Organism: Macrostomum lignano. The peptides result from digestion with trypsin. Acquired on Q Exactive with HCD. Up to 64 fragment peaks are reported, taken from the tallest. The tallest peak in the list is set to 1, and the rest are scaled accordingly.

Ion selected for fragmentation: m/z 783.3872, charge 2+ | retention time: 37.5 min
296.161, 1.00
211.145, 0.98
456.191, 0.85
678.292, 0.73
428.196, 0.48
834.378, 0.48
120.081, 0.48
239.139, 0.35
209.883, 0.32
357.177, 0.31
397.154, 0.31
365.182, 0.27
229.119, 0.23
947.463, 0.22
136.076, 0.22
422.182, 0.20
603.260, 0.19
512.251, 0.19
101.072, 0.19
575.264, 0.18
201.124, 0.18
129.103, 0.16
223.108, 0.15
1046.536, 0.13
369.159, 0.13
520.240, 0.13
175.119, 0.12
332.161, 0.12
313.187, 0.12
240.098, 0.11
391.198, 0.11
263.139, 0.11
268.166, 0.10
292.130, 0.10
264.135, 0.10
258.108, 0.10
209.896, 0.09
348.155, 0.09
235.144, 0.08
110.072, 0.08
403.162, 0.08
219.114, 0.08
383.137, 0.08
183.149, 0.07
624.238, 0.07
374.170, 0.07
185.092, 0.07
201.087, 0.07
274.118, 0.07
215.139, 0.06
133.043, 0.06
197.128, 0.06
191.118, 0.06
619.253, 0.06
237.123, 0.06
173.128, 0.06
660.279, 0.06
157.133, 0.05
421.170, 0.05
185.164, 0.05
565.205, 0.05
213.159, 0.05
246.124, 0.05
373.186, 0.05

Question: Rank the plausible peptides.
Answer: VEQYVLPISDSC[Carbamidomethyl]R
How sure: near certain

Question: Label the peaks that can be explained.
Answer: 834.38 (y(7)); 357.18 (b(3)); 229.12 (b(2)); 947.46 (y(8)); 136.08 (imm Y); 422.18 (y(3)); 101.07 (imm Q); 201.12 (a(2)); 1046.54 (y(9)); 520.24 (b(4)); 175.12 (y(1)); 624.24 (y(5)); 133.04 (imm C(cam))